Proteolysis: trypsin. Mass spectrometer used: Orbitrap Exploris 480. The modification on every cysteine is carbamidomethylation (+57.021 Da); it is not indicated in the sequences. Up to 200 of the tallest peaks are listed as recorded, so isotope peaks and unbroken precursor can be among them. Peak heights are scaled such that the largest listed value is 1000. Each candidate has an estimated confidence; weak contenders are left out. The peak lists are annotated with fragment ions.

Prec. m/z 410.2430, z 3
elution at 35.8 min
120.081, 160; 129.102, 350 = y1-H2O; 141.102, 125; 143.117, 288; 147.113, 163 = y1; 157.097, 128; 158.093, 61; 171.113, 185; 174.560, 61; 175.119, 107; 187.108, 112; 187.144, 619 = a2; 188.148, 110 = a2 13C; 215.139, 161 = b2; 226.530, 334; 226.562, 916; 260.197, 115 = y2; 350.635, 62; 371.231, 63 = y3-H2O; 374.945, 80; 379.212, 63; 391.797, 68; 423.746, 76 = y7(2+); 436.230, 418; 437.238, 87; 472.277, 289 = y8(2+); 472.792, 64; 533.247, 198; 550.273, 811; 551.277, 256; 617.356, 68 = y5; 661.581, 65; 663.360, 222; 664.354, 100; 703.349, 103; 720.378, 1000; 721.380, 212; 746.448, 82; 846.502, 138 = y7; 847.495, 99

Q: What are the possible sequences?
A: TLAPTKLDELK
Confidence: 99%
Apparently also in the isolation window: VGINGFGR, charge 2, m/z 410.23; its peaks: b2 157.097, y1 175.119, y3 379.212, y4 436.230, y5 550.273, y6 663.360, y7 720.378